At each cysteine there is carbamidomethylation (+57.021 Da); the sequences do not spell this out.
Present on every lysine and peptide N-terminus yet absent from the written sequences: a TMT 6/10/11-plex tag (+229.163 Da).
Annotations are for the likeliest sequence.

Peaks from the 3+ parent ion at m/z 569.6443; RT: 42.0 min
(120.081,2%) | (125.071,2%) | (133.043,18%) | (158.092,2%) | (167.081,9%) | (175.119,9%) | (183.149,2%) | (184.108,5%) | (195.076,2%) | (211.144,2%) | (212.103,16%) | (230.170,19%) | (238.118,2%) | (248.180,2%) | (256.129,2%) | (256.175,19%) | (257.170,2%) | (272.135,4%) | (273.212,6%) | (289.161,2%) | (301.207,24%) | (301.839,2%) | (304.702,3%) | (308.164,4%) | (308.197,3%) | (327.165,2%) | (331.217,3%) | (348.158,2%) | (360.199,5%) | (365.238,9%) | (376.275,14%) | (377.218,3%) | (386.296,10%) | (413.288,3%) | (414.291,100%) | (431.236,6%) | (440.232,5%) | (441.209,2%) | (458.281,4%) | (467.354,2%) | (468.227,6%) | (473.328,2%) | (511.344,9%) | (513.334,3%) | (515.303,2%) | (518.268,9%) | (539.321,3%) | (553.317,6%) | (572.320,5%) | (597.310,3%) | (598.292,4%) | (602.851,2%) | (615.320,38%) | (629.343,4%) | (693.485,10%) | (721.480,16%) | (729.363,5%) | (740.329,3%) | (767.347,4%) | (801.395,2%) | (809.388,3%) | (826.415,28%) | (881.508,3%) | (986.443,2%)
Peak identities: [(175.119, "y1"), (289.161, "y2"), (360.199, "y3"), (431.236, "y4"), (518.268, "y5"), (615.320, "y6"), (308.164, "y6²⁺"), (729.363, "y7"), (826.415, "y8"), (986.443, "y9"), (301.207, "b1"), (414.291, "b2"), (511.344, "b3"), (721.480, "b5"), (881.508, "b6"), (158.092, "y1-NH3"), (272.135, "y2-NH3"), (597.310, "y6-H2O"), (598.292, "y6-NH3"), (809.388, "y8-NH3"), (273.212, "a1"), (386.296, "a2"), (693.485, "a5"), (183.149, "int(LP-CO)"), (184.108, "int(PN-CO)"), (211.144, "int(LP)"), (212.103, "int(PN)"), (238.118, "int(PSA-H2O)"), (256.129, "int(PSA)"), (308.197, "int(LPP)"), (327.165, "int(PSAA)"), (441.209, "int(PSAAN)"), (468.227, "int(PPLC)"), (133.043, "imm. C(cam)"), (230.170, "cleaved tag")]
Putative peptide: ALPPLCPNPSAANR - confident, 99%
PTMs: only the fixed ones
Chemical formula: C71[13C]4H124N21[15N]O21S
Monoisotopic mass: 1705.9137 Da
Precursor mass error: -1.5 ppm
Share of listed intensity explained: 75%
Bond coverage: 12 of 13
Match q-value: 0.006
Observed mass: 1705.911 Da
Specificity: one end was not made by the enzyme
Residues whose order the peaks leave open: P4-L5

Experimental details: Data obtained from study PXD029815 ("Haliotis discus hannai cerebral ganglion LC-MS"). The sample comes from Haliotis discus hannai. Conditions of this sample: run type: fraction series; material: cerebral ganglion; time of day: 00:00 (group D) and 12:00 (group L) mixed in TMT set. Digestion protease: trypsin. Fragment spectra were generated by HCD and measured on LTQ FT.